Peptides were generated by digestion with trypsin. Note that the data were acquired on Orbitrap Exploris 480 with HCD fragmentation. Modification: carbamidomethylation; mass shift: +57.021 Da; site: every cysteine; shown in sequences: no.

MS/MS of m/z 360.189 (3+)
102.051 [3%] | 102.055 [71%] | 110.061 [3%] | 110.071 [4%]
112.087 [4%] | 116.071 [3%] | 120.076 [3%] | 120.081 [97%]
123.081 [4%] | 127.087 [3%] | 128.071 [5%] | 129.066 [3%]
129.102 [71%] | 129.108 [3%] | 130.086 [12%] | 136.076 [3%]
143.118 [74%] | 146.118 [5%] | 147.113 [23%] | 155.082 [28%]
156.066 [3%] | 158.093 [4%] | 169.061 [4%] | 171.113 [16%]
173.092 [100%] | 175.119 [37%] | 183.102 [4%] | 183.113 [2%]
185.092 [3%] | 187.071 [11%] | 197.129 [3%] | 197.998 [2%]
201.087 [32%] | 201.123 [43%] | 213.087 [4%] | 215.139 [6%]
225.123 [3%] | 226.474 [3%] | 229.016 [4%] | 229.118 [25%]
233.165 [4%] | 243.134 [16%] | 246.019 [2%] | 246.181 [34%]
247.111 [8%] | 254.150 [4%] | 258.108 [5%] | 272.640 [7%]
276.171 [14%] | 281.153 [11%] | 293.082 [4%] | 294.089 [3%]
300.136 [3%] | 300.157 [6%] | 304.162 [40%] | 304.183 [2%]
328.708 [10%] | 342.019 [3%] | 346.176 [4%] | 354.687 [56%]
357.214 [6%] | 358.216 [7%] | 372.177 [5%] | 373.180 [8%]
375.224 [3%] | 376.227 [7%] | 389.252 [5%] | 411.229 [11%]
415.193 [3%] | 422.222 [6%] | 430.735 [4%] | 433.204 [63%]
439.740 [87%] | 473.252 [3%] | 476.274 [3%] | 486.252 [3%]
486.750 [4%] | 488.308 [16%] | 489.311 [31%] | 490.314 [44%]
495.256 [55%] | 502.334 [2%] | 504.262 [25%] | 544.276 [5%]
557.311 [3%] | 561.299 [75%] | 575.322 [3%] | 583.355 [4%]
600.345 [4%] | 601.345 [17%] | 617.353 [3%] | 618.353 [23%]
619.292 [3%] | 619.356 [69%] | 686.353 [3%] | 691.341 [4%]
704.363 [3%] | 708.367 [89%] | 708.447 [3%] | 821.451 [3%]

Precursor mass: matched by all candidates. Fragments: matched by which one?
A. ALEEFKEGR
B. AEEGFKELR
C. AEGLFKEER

Best fit: C

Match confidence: 0.99
Ion assignments: 102.06 [imm E]; 112.09 [imm R-NH3]; 120.08 [imm F]; 143.12 [GL-CO internal]; 158.09 [y1-NH3]; 169.06 [EG-H2O internal]; 171.11 [GL internal]; 173.09 [a2]; 175.12 [y1]; 187.07 [EG internal]; 201.09 [b2]; 258.11 [b3]; 272.64 [y4-NH3^2]; 276.17 [FK internal]; 281.15 [y4^2]; 300.16 [EGL internal]; 304.16 [y2]; 346.18 [y5-NH3^2]; 354.69 [y5^2]; 389.25 [LFK internal]; 411.23 [y6^2]; 415.19 [y3-H2O]; 430.74 [y7-H2O^2]; 433.20 [y3]; 439.74 [y7^2]; 495.26 [y8-H2O^2]; 504.26 [y8^2]; 544.28 [y4-NH3]; 561.30 [y4]; 691.34 [y5-NH3]; 708.37 [y5]; 821.45 [y6]